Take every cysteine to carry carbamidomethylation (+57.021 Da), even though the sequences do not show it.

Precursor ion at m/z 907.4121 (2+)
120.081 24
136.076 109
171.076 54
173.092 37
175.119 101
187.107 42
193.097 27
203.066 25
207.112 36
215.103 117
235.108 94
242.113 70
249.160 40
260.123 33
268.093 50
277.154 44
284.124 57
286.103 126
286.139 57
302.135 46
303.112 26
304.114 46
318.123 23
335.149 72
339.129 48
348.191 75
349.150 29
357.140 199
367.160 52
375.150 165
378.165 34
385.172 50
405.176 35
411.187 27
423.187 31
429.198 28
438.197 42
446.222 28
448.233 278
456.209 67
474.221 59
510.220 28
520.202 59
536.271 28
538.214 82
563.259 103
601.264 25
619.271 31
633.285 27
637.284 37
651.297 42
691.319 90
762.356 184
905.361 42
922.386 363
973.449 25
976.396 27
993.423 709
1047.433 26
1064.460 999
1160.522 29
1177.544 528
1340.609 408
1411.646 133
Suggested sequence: VDSTAYLAACAQDLCR
How sure: 99%
Calculated mass: 1812.8135 Da; Error: -2.1 ppm; Explained intensity: 85%; Backbone bonds with an ion: 14 of 15; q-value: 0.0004; Species: Homo sapiens; Observed mass: 1812.810 Da; Residues the ladder does not order: V1-D2
Fragment ions:
120.081 24 none
136.076 109 Imm-Y
171.076 54 none
173.092 37 internal TA
175.119 101 y1
187.107 42 a2
193.097 27 none
203.066 25 internal DS
207.112 36 internal AY-CO
215.103 117 b2
235.108 94 internal AY
242.113 70 internal STA-H2O
249.160 40 internal YL-CO
260.123 33 internal STA
268.093 50 none
277.154 44 internal YL
284.124 57 b3-H2O
286.103 126 internal DST-H2O
286.139 57 none
302.135 46 b3
303.112 26 internal AAC
304.114 46 internal DST
318.123 23 y2-NH3
335.149 72 y2
339.129 48 none
348.191 75 internal AYL
349.150 29 none
357.140 199 none
367.160 52 none
375.150 165 internal DSTA
378.165 34 none
385.172 50 b4-H2O
405.176 35 none
411.187 27 none
423.187 31 internal STAY
429.198 28 none
438.197 42 none
446.222 28 a5
448.233 278 y3
456.209 67 b5-H2O
474.221 59 b5
510.220 28 none
520.202 59 none
536.271 28 none
538.214 82 none
563.259 103 y4
601.264 25 none
619.271 31 b6-H2O
633.285 27 none
637.284 37 b6
651.297 42 none
691.319 90 y5
762.356 184 y6
905.361 42 y7-NH3
922.386 363 y7
973.449 25 none
976.396 27 y8-NH3
993.423 709 y8
1047.433 26 y9-NH3
1064.460 999 y9
1160.522 29 y10-NH3
1177.544 528 y10
1340.609 408 y11
1411.646 133 y12

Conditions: This sample is of Homo sapiens origin. Experimental condition: material: sputum. Digested with trypsin. The measurements were made on Q Exactive HF.